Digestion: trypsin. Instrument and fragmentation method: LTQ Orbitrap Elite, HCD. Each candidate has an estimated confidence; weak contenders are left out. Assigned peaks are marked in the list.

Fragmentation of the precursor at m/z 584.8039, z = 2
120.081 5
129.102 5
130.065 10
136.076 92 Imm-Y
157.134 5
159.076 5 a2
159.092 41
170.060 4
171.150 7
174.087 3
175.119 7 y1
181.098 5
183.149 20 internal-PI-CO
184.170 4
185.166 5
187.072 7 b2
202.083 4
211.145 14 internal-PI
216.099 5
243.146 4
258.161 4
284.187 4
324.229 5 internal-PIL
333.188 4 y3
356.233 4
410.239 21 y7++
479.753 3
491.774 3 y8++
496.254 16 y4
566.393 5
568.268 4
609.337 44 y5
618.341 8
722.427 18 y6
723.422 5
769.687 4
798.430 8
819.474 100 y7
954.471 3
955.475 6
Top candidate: DAYPILYTGR, 99%
Modifications: none
Molecular formula: C54H81N13O16
Monoisotopic mass: 1167.5924 Da
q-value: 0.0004
Observed mass: 1167.593 Da
Stretches of unproven order: D1-A2, T8-G9